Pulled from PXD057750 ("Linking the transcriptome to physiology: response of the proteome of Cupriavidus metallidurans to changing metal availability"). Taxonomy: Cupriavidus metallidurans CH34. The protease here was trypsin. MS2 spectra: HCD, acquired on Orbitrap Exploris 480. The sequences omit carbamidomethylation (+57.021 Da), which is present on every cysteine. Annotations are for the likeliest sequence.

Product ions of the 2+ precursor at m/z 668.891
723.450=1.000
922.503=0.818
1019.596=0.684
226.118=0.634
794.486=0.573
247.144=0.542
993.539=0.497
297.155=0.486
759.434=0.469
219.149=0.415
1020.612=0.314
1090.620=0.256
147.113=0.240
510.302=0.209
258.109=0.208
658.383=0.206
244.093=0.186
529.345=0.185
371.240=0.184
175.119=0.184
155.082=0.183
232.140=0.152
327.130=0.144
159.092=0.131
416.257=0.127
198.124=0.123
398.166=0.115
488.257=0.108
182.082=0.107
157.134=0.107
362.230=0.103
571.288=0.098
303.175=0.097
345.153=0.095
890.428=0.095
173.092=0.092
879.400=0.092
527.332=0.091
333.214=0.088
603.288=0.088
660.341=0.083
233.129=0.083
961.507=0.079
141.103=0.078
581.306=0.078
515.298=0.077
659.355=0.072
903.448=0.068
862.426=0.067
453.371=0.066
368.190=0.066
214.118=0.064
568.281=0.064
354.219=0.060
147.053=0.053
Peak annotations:
175.119: y1
219.149: a2
247.144: b2
297.155: internal APQ
362.230: y7^2
368.190: internal APQA
371.240: y3
510.302: y10^2
527.332: y5
723.450: y7
794.486: y8
1019.596: y10
Sequences that fit:
  VFAPQAPVGVPVR | 0.99
Elemental formula: C63H101N17O15
Calculated monoisotopic mass: 1335.7663 Da
Matched intensity: 39%
Protein: Probable 2-keto-4-pentenoate hydratase / 2-oxohepta-3-ene-1,7-dioic acid hydratase (Catechol pathway) oxidoreductase protein (Rmet_0279, Q1LRR1)
Residues: 38-50
Precursor neutral mass: 1335.767 Da